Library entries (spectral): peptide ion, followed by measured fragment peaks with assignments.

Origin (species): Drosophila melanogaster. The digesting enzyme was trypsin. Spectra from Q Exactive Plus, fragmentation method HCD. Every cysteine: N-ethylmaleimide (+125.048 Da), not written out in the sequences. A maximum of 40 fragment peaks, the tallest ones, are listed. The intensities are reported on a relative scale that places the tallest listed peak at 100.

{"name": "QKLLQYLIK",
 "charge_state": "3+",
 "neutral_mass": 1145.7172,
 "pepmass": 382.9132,
 "peak_mz": [84.045,84.081,86.097,91.055,97.065,97.169,101.071,119.050,120.081,128.107,129.103,130.087,136.076,147.044,147.113,175.119,185.165,199.181,219.166,240.134,260.197,277.155,283.144,335.208,353.218,373.281,386.235,418.234,459.769,466.303,467.241,481.276,491.768,502.278,536.345,550.299,566.275,609.324,647.377,664.399],
 "height": [19,23,100,5,8,6,11,8,28,24,31,18,98,7,31,9,10,7,6,10,19,9,6,7,21,10,9,7,48,9,8,6,32,9,17,11,5,12,8,5],
 "label": ["Q-NH3 immonium","K-NH3 immonium","L/I immonium","","","","a1","","b2-H2O^2+","","y1-H2O","y1-NH3","Y immonium","","y1","","","","","b2-NH3","y2","internal YL","","","b3-NH3","y3","","","","b4-NH3","","","","","y4","","","","y5-NH3","y5"]}
Est. probability: 99%

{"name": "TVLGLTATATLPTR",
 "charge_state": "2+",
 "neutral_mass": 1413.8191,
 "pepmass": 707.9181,
 "peak_mz": [101.071,110.072,120.081,129.102,130.087,136.076,147.113,171.113,173.129,175.119,199.181,201.124,209.129,227.176,240.134,254.150,273.108,314.208,353.219,367.234,371.229,373.219,486.304,587.351,598.853,658.389,674.033,674.366,674.702,733.385,759.437,830.473,868.433,920.507,931.521,981.547,1042.566,1044.607,1101.626,1214.710],
 "height": [14,26,34,63,11,26,19,12,81,31,29,89,24,12,11,14,12,10,16,14,24,33,14,21,16,26,65,31,11,18,61,58,10,14,100,11,12,21,71,43],
 "label": ["","","","","","","","internal LG","a2","y1","","b2","","","","","","b3","b4-H2O","","b4","y3","y4","y5","y12-H2O^2+","y6","","","","","y7","y8","","","y9","","","y10","y11","y12"]}
Est. probability: 99%